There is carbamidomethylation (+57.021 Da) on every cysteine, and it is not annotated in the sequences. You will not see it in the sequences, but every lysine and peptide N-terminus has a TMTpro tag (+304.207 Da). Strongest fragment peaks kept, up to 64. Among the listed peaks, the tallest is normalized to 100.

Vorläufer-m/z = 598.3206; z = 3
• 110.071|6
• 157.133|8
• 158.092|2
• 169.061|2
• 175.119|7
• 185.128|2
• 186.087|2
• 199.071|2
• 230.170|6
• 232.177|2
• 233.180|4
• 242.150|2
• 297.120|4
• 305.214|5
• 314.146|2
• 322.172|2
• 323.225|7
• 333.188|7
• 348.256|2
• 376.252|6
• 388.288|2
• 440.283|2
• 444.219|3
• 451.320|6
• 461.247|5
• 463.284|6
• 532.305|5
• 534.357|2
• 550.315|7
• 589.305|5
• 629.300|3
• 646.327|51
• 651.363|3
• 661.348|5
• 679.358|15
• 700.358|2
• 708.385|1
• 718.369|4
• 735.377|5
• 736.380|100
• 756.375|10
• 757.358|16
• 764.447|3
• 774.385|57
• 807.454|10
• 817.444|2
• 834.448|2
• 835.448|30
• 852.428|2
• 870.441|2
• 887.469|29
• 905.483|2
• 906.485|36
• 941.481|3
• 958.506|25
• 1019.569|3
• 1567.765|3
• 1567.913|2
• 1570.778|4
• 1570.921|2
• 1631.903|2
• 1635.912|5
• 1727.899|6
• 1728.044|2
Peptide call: ASSEGVAIQGQQGTR
Probability correct: 99%
Formula: C67[13C]7H126N22[15N]2O27 | Calculated mass: 1791.9400 Da | Cleavages seen: 13 of 14 | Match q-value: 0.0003 | Order taken from the database: G13-T14
Ion assignments: 736.380 b5 | 774.385 y7 | 646.327 y6 | 906.485 b7 | 835.448 b6 | 887.469 y8 | 958.506 y9 | 757.358 y7-17 | 679.358 b4 | 807.454 a6 | 756.375 y7-18 | 157.133 AI-28 internal | 550.315 b3 | 175.119 y1 | 333.188 y3 | 376.252 b1 | 463.284 b2 | 532.305 b3-18 | 305.214 cleaved tag | 461.247 y4 | 589.305 y5 | 661.348 b4-18 | 718.369 b5-18 | 629.300 y6-17 | 1019.569 b8 | 444.219 y4-17 | 651.363 a4 | 941.481 y9-17 | 186.087 QG internal | 185.128 AI internal | 314.146 QGQ internal | 242.150 IQ internal | 870.441 y8-17 | 158.092 y1-17 | 348.256 a1 | 817.444 b6-18 | 708.385 a5

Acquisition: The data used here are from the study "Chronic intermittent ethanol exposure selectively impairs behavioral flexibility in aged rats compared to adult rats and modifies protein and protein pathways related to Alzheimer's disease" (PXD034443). This sample is of Rattus norvegicus origin. Conditions of this sample: material: hippocampus; time: aged (70 weeks old at start); tmt mix: ethanol gavage and water gavage rats; fraction: 15. The proteins underwent trypsin digestion. These spectra were measured on Q Exactive HF.